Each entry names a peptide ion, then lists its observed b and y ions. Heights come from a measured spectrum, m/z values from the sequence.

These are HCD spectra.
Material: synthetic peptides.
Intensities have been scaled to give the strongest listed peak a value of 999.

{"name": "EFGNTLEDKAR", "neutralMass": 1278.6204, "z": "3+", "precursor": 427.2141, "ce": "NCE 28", "msms": [[175.119, 76, "y1"], [187.629, 8, "y3²⁺"], [245.143, 62, "y4²⁺"], [246.156, 80, "y2"], [309.664, 68, "y5²⁺"], [366.206, 229, "y6²⁺"], [374.251, 121, "y3"], [416.730, 405, "y7²⁺"], [473.751, 130, "y8²⁺"], [489.278, 204, "y4"], [502.262, 999, "y9²⁺"], [575.796, 80, "y10²⁺"], [618.321, 494, "y5"], [731.405, 179, "y6"], [832.452, 69, "y7"]]}

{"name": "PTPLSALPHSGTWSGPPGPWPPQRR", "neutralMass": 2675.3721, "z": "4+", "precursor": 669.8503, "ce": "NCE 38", "msms": [[175.119, 791, "y1"], [199.108, 580, "b2"], [296.160, 242, "b3"], [327.196, 139, "y5²⁺"], [545.799, 198, "y9²⁺"], [556.331, 78, "y4"], [622.836, 74, "y11²⁺"], [633.984, 314, "y17³⁺"], [653.384, 231, "y5"], [666.334, 384, "y18³⁺"], [666.352, 384, "y12²⁺"], [759.392, 134, "y13²⁺"], [777.451, 385, "b8"], [794.414, 131, "y22³⁺"], [838.426, 232, "y15²⁺"], [881.942, 402, "y16²⁺"], [950.472, 999, "y17²⁺"], [998.998, 771, "y18²⁺"], [1134.575, 130, "y21²⁺"], [1191.117, 134, "y22²⁺"]]}

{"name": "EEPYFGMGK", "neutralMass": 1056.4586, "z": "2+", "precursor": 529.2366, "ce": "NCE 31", "msms": [[147.113, 74, "y1"], [204.134, 218, "y2"], [259.092, 165, "b2"], [335.175, 87, "y3"], [392.196, 424, "y4"], [400.194, 999, "y7²⁺"], [539.265, 775, "y5"], [702.328, 451, "y6"], [799.381, 804, "y7"]]}

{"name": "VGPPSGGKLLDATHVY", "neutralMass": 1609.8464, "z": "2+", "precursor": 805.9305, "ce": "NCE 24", "msms": [[157.097, 7, "b2"], [254.150, 40, "b3"], [281.150, 30, "y2"], [351.203, 15, "b4"], [418.208, 105, "y3"], [438.235, 13, "b5"], [495.256, 18, "b6"], [519.256, 31, "y4"], [552.278, 9, "b7"], [590.293, 87, "y5"], [597.330, 11, "b13²⁺"], [665.859, 730, "b14²⁺"], [679.359, 23, "y13²⁺"], [680.373, 19, "b8"], [705.320, 35, "y6"], [715.394, 933, "b15²⁺"], [727.886, 999, "y14²⁺"], [756.396, 290, "y15²⁺"], [793.457, 21, "b9"], [818.404, 22, "y7"], [906.541, 28, "b10"], [931.488, 23, "y8"], [1021.568, 76, "b11"], [1059.583, 6, "y9"], [1092.605, 23, "b12"], [1116.605, 11, "y10"], [1173.626, 22, "y11"], [1193.652, 90, "b13"], [1260.658, 18, "y12"], [1330.711, 16, "b14"], [1357.711, 85, "y13"]]}

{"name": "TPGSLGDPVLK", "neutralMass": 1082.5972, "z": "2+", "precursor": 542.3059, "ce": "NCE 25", "msms": [[147.113, 101, "y1"], [199.108, 181, "b2"], [256.129, 50, "b3"], [260.197, 106, "y2"], [343.161, 93, "b4"], [359.265, 4, "y3"], [371.229, 21, "y7²⁺"], [414.745, 4, "y8²⁺"], [443.256, 15, "y9²⁺"], [456.245, 82, "b5"], [456.318, 511, "y4"], [491.782, 999, "y10²⁺"], [513.267, 9, "b6"], [571.345, 22, "y5"], [628.294, 272, "b7"], [628.366, 203, "y6"], [725.346, 7, "b8"], [741.451, 92, "y7"], [824.415, 55, "b9"], [828.483, 56, "y8"], [885.504, 209, "y9"], [937.499, 34, "b10"], [982.557, 17, "y10"]]}

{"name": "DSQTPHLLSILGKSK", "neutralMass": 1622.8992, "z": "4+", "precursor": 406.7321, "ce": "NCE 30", "msms": [[147.113, 135, "y1"], [203.066, 141, "b2"], [210.134, 37, "y4²⁺"], [234.145, 305, "y2"], [266.676, 199, "y5²⁺"], [323.218, 9, "y6²⁺"], [331.125, 9, "b3"], [362.240, 71, "y3"], [365.901, 37, "y10³⁺"], [366.734, 47, "y7²⁺"], [398.252, 64, "y11³⁺"], [419.261, 999, "y4"], [423.276, 51, "y8²⁺"], [431.934, 41, "y12³⁺"], [432.173, 10, "b4"], [479.818, 16, "y9²⁺"], [532.345, 769, "y5"], [548.348, 194, "y10²⁺"], [596.874, 132, "y11²⁺"], [645.429, 98, "y6"], [647.398, 31, "y12²⁺"], [732.461, 254, "y7"], [845.545, 107, "y8"], [958.630, 69, "y9"], [979.484, 43, "b9"]]}

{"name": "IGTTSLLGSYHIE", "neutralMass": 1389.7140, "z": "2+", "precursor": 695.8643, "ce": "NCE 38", "msms": [[148.060, 111, "y1"], [171.113, 468, "b2"], [261.145, 140, "y2"], [272.160, 174, "b3"], [373.208, 24, "b4"], [398.203, 999, "y3"], [460.240, 58, "b5"], [561.267, 153, "y4"], [573.324, 35, "b6"], [622.338, 34, "b12²⁺"], [648.299, 110, "y5"], [705.320, 505, "y6"], [818.404, 403, "y7"], [931.488, 155, "y8"], [1018.520, 204, "y9"], [1119.568, 82, "y10"], [1130.584, 39, "b11"], [1277.637, 82, "y12"]]}

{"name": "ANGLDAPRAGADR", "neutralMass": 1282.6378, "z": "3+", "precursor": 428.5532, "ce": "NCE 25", "msms": [[175.119, 60, "y1"], [186.087, 99, "b2"], [243.109, 51, "b3"], [371.701, 134, "y7²⁺"], [407.220, 320, "y8²⁺"], [464.733, 999, "y9²⁺"], [521.275, 126, "y10²⁺"], [549.786, 928, "y11²⁺"], [606.808, 168, "y12²⁺"]]}

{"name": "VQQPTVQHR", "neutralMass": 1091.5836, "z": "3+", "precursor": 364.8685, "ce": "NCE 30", "msms": [[175.119, 609, "y1"], [228.134, 452, "b2"], [312.178, 523, "y2"], [356.193, 141, "b3"], [369.206, 674, "y6²⁺"], [440.236, 999, "y3"], [539.305, 544, "y4"], [640.353, 819, "y5"], [737.405, 932, "y6"]]}

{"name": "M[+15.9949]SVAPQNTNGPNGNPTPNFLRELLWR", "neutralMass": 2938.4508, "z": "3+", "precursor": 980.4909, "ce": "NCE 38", "msms": [[175.119, 999, "y1"], [235.075, 800, "b2"], [334.143, 979, "b3"], [361.198, 194, "y2"], [474.282, 83, "y3"], [587.366, 234, "y4"], [672.383, 215, "y10²⁺"], [716.409, 175, "y5"], [771.433, 390, "y12²⁺"], [828.454, 113, "y13²⁺"], [856.965, 104, "y14²⁺"], [962.513, 285, "y16²⁺"], [991.024, 298, "y17²⁺"], [1098.569, 103, "y19²⁺"], [1155.591, 186, "y20²⁺"], [1268.146, 302, "y22²⁺"], [1303.665, 135, "y23²⁺"]]}